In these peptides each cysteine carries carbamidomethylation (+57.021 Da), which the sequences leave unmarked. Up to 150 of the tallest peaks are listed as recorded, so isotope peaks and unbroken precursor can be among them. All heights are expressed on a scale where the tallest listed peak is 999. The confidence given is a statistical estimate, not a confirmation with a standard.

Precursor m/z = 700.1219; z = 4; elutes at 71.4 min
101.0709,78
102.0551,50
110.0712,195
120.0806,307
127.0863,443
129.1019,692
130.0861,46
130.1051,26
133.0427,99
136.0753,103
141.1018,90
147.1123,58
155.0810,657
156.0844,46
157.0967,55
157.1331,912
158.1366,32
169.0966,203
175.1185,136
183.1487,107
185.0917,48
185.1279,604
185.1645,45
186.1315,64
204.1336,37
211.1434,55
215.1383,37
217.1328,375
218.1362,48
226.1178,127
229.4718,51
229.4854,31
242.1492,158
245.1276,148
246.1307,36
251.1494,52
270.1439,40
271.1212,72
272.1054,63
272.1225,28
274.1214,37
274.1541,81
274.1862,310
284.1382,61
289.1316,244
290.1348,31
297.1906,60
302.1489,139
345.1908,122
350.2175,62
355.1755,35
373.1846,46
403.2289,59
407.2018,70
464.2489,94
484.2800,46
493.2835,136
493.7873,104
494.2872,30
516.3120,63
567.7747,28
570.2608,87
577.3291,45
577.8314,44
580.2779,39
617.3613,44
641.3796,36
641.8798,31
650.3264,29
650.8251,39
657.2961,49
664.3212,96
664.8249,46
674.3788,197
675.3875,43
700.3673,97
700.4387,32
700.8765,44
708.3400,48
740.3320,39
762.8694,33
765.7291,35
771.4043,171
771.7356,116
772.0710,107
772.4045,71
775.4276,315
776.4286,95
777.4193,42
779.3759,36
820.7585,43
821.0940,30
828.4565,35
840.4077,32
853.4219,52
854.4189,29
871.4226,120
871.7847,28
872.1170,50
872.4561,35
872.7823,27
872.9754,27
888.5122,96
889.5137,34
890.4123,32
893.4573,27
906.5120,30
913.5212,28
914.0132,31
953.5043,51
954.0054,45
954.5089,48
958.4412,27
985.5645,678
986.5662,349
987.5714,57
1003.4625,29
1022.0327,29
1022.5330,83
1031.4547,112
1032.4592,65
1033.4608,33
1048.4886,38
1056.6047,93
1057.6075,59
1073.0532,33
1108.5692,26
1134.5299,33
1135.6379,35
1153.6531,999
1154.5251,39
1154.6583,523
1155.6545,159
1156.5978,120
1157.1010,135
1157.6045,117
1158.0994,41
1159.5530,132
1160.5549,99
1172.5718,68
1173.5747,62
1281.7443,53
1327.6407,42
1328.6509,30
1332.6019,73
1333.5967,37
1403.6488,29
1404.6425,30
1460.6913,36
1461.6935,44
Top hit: LAGPFPATHYSTLCKPAPLTGTLEVR
Match probability: 99%
Mods: only the fixed ones | Molecular formula: C127H201N33O36S | Calculated monoisotopic mass: 2796.4633 Da | Backbone bonds with an ion: 18 of 25 | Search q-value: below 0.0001 | Taxon: Homo sapiens
Peak annotations: 102.0551 is immonium E; 110.0712 is immonium H; 120.0806 is immonium F; 127.0863 is int(GP-CO); 133.0427 is immonium C(cam); 136.0753 is immonium Y; 141.1018 is int(PA-CO); 155.0810 is int(GP); 156.0844 is int(GP) 13C; 157.1331 is a2; 158.1366 is a2 13C; 169.0966 is int(PA); 175.1185 is y1; 183.1487 is int(PL-CO); 185.1279 is b2; 186.1315 is b2 13C; 211.1434 is int(PL); 215.1383 is int(TL); 217.1328 is int(PF-CO); 218.1362 is int(PF-CO) 13C; 226.1178 is int(AGP); 242.1492 is b3; 245.1276 is int(PF); 246.1307 is int(PF) 13C; 270.1439 is int(PAT); 274.1214 is int(LC); 274.1862 is y2; 289.1316 is int(CK); 290.1348 is int(CK) 13C; 297.1906 is int(KPA); 302.1489 is int(GPF); 373.1846 is int(AGPF); 403.2289 is y3; 407.2018 is int(PATH); 484.2800 is y9-H2O++; 493.2835 is y9++; 493.7873 is y9++ 13C; 494.2872 is y9++ 13C2; 516.3120 is y4; 570.2608 is int(PATHY); 577.3291 is y11++; 577.8314 is y11++ 13C; 617.3613 is y5; 641.3796 is y12++; 641.8798 is y12++ 13C; 657.2961 is int(PATHYS); 674.3788 is y6; 675.3875 is y6 13C; 771.4043 is y21+++; 771.7356 is y21+++ 13C; 772.0710 is y21+++ 13C2; 772.4045 is y21+++ 13C3; 775.4276 is y7; 776.4286 is y7 13C; 828.4565 is y15++; 871.7847 is y24+++; 872.1170 is y24+++ 13C; 872.4561 is y24+++ 13C2; 888.5122 is y8; 889.5137 is y8 13C; 953.5043 is y17++; 954.0054 is y17++ 13C; 954.5089 is y17++ 13C2; 985.5645 is y9; 986.5662 is y9 13C; 987.5714 is y9 13C2; 1022.0327 is y18++; 1056.6047 is y10; 1057.6075 is y10 13C; 1135.6379 is y11-H2O; 1153.6531 is y11; 1154.6583 is y11 13C; 1155.6545 is y11 13C2; 1156.5978 is y21++; 1157.1010 is y21++ 13C; 1157.6045 is y21++ 13C2; 1158.0994 is y21++ 13C3; 1281.7443 is y12

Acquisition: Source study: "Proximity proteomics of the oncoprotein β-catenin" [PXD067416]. Organism(s): Homo sapiens. Sample details: strain: HEK293T; material: cells, streptavidin pull-down of biotinylated proteins; treatment: biotin; dose: 500 µM biotin; time: 3 h biotin labelling; medium: DMEM with 10% fetal bovine serum. Cleavage enzyme: trypsin. Instrument: LTQ Orbitrap Velos (fragmentation by HCD).